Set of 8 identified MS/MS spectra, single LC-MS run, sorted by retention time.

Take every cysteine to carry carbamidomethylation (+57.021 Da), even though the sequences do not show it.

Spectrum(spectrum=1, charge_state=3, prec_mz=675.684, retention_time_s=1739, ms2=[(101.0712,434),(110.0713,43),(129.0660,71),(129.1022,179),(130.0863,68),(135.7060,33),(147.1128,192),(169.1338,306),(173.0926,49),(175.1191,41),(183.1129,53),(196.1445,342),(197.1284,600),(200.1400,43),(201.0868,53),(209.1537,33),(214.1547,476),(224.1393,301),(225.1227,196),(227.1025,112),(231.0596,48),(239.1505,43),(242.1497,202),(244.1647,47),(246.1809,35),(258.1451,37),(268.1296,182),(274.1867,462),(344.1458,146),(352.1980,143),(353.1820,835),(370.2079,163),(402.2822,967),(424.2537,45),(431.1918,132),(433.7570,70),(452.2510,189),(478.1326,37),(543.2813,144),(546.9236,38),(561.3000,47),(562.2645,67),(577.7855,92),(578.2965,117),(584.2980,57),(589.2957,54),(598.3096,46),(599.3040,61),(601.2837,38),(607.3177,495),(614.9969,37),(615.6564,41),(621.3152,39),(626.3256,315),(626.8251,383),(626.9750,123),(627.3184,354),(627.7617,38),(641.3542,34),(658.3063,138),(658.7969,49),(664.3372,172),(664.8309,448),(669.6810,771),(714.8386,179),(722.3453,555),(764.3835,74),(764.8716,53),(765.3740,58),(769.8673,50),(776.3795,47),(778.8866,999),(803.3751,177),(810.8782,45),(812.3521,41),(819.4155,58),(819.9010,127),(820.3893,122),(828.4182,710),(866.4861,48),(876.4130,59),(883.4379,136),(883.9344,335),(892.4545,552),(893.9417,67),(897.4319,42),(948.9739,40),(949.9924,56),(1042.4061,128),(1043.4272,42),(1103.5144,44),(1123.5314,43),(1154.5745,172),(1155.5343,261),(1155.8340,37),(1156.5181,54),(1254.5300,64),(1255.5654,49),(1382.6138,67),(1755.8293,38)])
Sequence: QLQVLDDQGPEREDVRK, probability 0.99
Modified residues: none | Chemical formula: C84H141N27O31 | Calculated monoisotopic mass: 2024.0287 Da | Bonds covered: 8 of 16
Marked peaks: 147.1128 y1 | 402.2822 y3 | 607.3177 y10^2 | 664.8309 y11^2 | 722.3453 y12^2 | 778.8866 y13^2 | 828.4182 y14^2 | 892.4545 y15^2 | 242.1497 b2 | 370.2079 b3 | 129.1022 y1-H2O | 130.0863 y1-NH3 | 598.3096 y10-H2O^2 | 819.4155 y14-H2O^2 | 819.9010 y14-NH3^2 | 883.4379 y15-H2O^2 | 883.9344 y15-NH3^2 | 224.1393 b2-H2O | 225.1227 b2-NH3 | 352.1980 b3-H2O | 353.1820 b3-NH3 | 452.2510 b4-NH3 | 803.3751 b14-H2O^2 | 101.0712 a1 | 214.1547 a2 | 669.6810 precursor-H2O^3 | 227.1025 internal PE | 231.0596 internal DD | 344.1458 internal LDD

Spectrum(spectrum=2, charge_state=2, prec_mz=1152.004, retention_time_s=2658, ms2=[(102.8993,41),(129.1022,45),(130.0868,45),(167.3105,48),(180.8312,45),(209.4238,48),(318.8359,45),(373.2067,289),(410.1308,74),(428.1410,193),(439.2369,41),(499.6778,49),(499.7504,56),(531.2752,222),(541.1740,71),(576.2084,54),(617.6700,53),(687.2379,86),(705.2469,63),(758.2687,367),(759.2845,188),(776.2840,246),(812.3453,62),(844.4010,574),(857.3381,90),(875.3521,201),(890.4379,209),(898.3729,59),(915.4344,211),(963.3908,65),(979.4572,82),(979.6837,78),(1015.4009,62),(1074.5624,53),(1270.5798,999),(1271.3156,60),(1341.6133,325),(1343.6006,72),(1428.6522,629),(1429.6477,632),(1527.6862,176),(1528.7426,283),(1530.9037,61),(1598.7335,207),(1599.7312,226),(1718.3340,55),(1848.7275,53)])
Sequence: EGGDSMQAVSAPEEAPTDSAPEK, probability 0.90
Modified residues: none | Chemical formula: C93H147N25O41S | Calculated monoisotopic mass: 2301.9907 Da | Bonds covered: 9 of 22
Marked peaks: 373.2067 y3 | 531.2752 y5 | 844.4010 y8 | 915.4344 y9 | 1270.5798 y12 | 1341.6133 y13 | 1428.6522 y14 | 1598.7335 y16 | 705.2469 b7 | 776.2840 b8 | 875.3521 b9 | 129.1022 y1-H2O | 130.0868 y1-NH3 | 428.1410 b5-H2O | 687.2379 b7-H2O | 758.2687 b8-H2O | 857.3381 b9-H2O | 1015.4009 b11-H2O | 1429.6477 y14 isotope | 1599.7312 y16 isotope

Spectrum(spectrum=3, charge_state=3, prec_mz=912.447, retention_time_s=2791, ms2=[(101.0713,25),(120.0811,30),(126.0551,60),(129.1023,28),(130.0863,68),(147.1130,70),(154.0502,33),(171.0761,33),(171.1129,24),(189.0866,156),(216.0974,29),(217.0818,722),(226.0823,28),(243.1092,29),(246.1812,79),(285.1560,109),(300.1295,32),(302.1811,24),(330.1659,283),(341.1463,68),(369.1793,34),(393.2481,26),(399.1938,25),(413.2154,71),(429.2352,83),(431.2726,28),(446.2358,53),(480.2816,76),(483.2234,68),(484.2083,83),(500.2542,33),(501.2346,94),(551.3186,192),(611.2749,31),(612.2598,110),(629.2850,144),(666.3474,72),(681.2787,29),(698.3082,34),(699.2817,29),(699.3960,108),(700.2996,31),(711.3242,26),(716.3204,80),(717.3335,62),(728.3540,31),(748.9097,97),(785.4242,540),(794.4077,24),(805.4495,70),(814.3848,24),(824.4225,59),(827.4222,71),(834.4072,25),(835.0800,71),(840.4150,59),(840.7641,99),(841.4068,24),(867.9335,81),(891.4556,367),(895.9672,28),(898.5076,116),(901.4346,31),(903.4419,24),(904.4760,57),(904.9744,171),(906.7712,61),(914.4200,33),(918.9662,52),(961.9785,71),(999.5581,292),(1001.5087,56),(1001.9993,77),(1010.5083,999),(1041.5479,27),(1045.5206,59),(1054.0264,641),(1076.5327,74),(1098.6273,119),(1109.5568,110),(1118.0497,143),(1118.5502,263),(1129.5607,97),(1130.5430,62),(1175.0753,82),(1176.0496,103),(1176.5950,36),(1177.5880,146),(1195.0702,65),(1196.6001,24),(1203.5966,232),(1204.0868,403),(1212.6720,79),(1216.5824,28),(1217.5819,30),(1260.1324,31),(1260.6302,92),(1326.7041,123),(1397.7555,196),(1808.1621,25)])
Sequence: SELGNQSPSTSSRQVTGQPQN(+0.98)ASFVK, probability 0.98
Modified residues: deamidation on N21 | Chemical formula: C113H183N35O44 | Calculated monoisotopic mass: 2734.3158 Da | Bonds covered: 19 of 25
Marked peaks: 147.1130 y1 | 246.1812 y2 | 393.2481 y3 | 480.2816 y4 | 551.3186 y5 | 666.3474 y6 | 794.4077 y7 | 891.4556 y8 | 446.2358 y8^2 | 1076.5327 y10 | 1177.5880 y11 | 824.4225 y15^2 | 867.9335 y16^2 | 961.9785 y18^2 | 1010.5083 y19^2 | 1054.0264 y20^2 | 1118.0497 y21^2 | 1175.0753 y22^2 | 1203.5966 y23^2 | 1260.1324 y24^2 | 840.4150 y24^3 | 217.0818 b2 | 330.1659 b3 | 501.2346 b5 | 629.2850 b6 | 716.3204 b7 | 129.1023 y1-H2O | 130.0863 y1-NH3 | 1001.5087 y9-H2O | 1001.9993 y19-NH3^2 | 1045.5206 y20-NH3^2 | 1109.5568 y21-NH3^2 | 1195.0702 y23-NH3^2 | 369.1793 b4-H2O | 483.2234 b5-H2O | 484.2083 b5-NH3 | 611.2749 b6-H2O | 612.2598 b6-NH3 | 698.3082 b7-H2O | 699.2817 b7-NH3 | 914.4200 b18-NH3^2 | 189.0866 a2 | 906.7712 precursor-NH3^3 | 171.1129 internal LG | 216.0974 internal QS | 243.1092 internal NQ | 285.1560 internal LGN | 300.1295 internal GNQ | 341.1463 internal PQN(+0.98) | 413.2154 internal LGNQ | 101.0713 imm(Q) | 120.0811 imm(F) | 1118.5502 y21^2 isotope | 1260.6302 y24^2 isotope

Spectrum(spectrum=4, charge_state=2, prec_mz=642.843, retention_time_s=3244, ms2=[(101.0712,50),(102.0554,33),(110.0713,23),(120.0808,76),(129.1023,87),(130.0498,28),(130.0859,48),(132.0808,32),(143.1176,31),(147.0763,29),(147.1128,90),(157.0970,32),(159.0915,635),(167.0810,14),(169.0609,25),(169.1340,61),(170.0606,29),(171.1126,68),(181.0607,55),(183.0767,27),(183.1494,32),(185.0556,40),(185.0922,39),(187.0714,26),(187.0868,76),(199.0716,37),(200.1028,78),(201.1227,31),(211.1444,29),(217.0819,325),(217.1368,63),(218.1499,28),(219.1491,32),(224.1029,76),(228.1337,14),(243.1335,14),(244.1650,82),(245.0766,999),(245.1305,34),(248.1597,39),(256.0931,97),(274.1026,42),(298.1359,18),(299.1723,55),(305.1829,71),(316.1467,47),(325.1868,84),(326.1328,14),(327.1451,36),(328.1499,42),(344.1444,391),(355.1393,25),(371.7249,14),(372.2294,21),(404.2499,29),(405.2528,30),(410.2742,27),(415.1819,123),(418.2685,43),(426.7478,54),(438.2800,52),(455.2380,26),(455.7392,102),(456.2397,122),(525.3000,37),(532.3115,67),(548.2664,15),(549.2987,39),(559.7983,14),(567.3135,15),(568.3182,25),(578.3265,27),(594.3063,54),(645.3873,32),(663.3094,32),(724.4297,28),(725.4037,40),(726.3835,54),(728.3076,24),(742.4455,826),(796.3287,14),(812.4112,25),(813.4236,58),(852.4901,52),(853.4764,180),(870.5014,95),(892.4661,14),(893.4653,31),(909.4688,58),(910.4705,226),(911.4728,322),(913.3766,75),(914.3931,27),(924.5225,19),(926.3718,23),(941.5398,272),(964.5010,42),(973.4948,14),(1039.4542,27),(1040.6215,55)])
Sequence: DEVAQPLNLSAK, probability 0.99
Modified residues: none | Chemical formula: C55H93N15O20 | Calculated monoisotopic mass: 1283.6721 Da | Bonds covered: 10 of 11
Marked peaks: 147.1128 y1 | 218.1499 y2 | 305.1829 y3 | 418.2685 y4 | 532.3115 y5 | 645.3873 y6 | 742.4455 y7 | 371.7249 y7^2 | 870.5014 y8 | 941.5398 y9 | 1040.6215 y10 | 245.0766 b2 | 344.1444 b3 | 415.1819 b4 | 129.1023 y1-H2O | 130.0859 y1-NH3 | 201.1227 y2-NH3 | 724.4297 y7-H2O | 852.4901 y8-H2O | 853.4764 y8-NH3 | 426.7478 y8-H2O^2 | 924.5225 y9-NH3 | 326.1328 b3-H2O | 217.0819 a2 | 316.1467 a3 | 143.1176 internal VA-CO | 171.1126 internal VA | 183.1494 internal PL-CO | 200.1028 internal AQ | 211.1444 internal PL | 228.1337 internal LN | 299.1723 internal VAQ | 325.1868 internal PLN | 525.3000 internal PLNLS | 101.0712 imm(Q) | 102.0554 imm(E)

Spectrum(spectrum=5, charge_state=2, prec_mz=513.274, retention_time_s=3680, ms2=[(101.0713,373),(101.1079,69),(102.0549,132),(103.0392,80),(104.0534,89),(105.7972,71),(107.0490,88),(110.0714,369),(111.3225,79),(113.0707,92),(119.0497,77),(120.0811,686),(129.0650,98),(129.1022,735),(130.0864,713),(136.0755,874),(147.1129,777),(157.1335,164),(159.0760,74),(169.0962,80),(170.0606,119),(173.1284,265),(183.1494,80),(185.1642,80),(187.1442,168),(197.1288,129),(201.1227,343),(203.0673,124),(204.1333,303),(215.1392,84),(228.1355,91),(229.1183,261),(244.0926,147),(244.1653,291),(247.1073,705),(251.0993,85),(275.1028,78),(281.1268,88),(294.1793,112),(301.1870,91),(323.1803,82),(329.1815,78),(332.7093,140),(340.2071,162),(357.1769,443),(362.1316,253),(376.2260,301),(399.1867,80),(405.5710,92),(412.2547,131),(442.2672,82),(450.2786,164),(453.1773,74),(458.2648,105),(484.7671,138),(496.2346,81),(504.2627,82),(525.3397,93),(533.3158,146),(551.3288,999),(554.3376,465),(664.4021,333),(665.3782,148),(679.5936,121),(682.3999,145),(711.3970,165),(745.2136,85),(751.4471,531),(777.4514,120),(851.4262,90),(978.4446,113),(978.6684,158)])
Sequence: (-17.03)-QYSLTRFK, probability 0.99
Modified residues: cyclisation to pyroglutamate on the N-terminus | Chemical formula: C48H72N12O13 | Calculated monoisotopic mass: 1024.5342 Da | Bonds covered: 6 of 7
Marked peaks: 147.1129 y1 | 294.1793 y2 | 450.2786 y3 | 551.3288 y4 | 664.4021 y5 | 332.7093 y5^2 | 751.4471 y6 | 376.2260 y6^2 | 275.1028 b2 | 362.1316 b3 | 129.1022 y1-H2O | 130.0864 y1-NH3 | 533.3158 y4-H2O | 247.1073 a2 | 504.2627 precursor-H2O^2 | 173.1284 internal SL-CO | 187.1442 internal LT-CO | 197.1288 internal LT-H2O | 201.1227 internal SL | 215.1392 internal LT | 101.0713 imm(Q) | 101.1079 imm(K) | 120.0811 imm(F) | 136.0755 imm(Y)

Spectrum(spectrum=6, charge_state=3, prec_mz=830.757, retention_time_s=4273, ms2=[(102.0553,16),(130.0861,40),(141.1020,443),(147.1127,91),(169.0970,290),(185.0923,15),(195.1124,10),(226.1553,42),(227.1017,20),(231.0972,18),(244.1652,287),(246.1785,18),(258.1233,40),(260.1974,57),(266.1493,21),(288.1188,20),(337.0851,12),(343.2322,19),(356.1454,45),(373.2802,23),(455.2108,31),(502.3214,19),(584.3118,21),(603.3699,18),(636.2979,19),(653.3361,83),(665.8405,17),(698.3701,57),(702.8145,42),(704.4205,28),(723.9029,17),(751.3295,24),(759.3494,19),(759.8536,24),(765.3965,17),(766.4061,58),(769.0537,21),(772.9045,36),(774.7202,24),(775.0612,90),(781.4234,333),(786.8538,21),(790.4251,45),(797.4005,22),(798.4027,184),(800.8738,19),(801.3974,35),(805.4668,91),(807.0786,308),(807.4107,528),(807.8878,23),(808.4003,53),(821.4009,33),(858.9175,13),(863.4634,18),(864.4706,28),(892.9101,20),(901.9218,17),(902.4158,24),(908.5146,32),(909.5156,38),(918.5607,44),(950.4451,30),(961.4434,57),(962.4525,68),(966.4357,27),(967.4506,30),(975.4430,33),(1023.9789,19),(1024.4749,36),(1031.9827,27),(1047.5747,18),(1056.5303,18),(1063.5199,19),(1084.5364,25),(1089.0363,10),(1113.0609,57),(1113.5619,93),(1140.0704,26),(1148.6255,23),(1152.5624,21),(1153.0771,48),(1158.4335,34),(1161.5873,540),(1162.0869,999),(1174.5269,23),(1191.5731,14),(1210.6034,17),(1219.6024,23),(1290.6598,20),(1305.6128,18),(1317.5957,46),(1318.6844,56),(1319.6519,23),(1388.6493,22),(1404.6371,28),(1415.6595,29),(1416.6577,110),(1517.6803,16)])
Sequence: APPGGGTTRTETSETEITTTEIIK, probability 0.99
Modified residues: none | Chemical formula: C104H176N28O42 | Calculated monoisotopic mass: 2489.2497 Da | Bonds covered: 13 of 23
Marked peaks: 147.1127 y1 | 260.1974 y2 | 373.2802 y3 | 502.3214 y4 | 603.3699 y5 | 704.4205 y6 | 805.4668 y7 | 918.5607 y8 | 1148.6255 y10 | 1084.5364 y20^2 | 1113.0609 y21^2 | 1161.5873 y22^2 | 807.0786 y23^3 | 169.0970 b2 | 266.1493 b3 | 786.8538 b16^2 | 130.0861 y1-NH3 | 1153.0771 y22-NH3^2 | 141.1020 a2 | 102.0553 imm(E) | 807.4107 y23^3 isotope | 1113.5619 y21^2 isotope | 1162.0869 y22^2 isotope

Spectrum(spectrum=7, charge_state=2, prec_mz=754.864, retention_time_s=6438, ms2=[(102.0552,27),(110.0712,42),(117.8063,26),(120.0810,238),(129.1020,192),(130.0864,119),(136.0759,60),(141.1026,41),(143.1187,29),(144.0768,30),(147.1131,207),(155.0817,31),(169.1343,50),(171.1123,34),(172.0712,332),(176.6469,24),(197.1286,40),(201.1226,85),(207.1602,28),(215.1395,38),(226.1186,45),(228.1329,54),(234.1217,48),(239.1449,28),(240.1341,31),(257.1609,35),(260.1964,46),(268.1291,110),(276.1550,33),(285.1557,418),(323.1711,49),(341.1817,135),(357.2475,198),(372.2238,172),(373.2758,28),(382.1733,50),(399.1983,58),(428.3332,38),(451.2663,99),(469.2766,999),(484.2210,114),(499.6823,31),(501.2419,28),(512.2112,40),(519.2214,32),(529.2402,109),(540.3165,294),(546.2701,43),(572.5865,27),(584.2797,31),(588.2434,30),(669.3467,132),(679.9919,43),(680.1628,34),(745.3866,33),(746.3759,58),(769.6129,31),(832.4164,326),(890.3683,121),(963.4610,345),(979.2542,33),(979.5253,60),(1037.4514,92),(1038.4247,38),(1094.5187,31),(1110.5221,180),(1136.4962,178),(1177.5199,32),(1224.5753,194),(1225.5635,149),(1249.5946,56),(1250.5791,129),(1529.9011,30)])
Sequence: NGLNFMYEAPPGAK, probability 0.99
Modified residues: none | Chemical formula: C68H101N17O20S | Calculated monoisotopic mass: 1507.7129 Da | Bonds covered: 10 of 13
Marked peaks: 147.1131 y1 | 372.2238 y4 | 469.2766 y5 | 540.3165 y6 | 669.3467 y7 | 832.4164 y8 | 963.4610 y9 | 1110.5221 y10 | 1224.5753 y11 | 172.0712 b2 | 285.1557 b3 | 399.1983 b4 | 546.2701 b5 | 129.1020 y1-H2O | 130.0864 y1-NH3 | 201.1226 y2-NH3 | 268.1291 b3-NH3 | 382.1733 b4-NH3 | 529.2402 b5-NH3 | 144.0768 a2 | 257.1609 a3 | 143.1187 internal GL-CO | 155.0817 internal PG | 171.1123 internal GL | 226.1186 internal PGA | 228.1329 internal LN | 323.1711 internal APPG | 102.0552 imm(E) | 120.0810 imm(F) | 136.0759 imm(Y)

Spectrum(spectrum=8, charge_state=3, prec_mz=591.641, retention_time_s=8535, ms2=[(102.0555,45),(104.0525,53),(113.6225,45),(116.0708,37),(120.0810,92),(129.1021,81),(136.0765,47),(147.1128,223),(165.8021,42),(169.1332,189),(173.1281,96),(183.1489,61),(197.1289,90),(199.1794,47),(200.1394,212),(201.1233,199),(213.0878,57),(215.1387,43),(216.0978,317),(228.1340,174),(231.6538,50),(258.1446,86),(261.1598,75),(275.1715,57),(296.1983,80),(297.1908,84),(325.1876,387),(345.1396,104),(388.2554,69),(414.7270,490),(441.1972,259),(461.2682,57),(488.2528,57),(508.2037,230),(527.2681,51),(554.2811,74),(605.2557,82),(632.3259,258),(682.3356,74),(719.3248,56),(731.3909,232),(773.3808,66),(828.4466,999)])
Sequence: NTEYPLNLPVEDIQK, probability 0.99
Modified residues: none | Chemical formula: C79H125N19O27 | Calculated monoisotopic mass: 1771.8992 Da | Bonds covered: 10 of 14
Marked peaks: 147.1128 y1 | 275.1715 y2 | 388.2554 y3 | 632.3259 y5 | 731.3909 y6 | 828.4466 y7 | 414.7270 y7^2 | 216.0978 b2 | 345.1396 b3 | 508.2037 b4 | 605.2557 b5 | 129.1021 y1-H2O | 258.1446 y2-NH3 | 169.1332 internal PV-CO | 197.1289 internal PV | 200.1394 internal LN-CO | 228.1340 internal LN | 325.1876 internal PLN | 441.1972 internal PVED | 488.2528 internal YPLN | 554.2811 internal PVEDI | 682.3356 internal PVEDIQ | 102.0555 imm(E) | 136.0765 imm(Y)

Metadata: The sample was taken from Homo sapiens. The protease used was trypsin. Peptides were fragmented with HCD.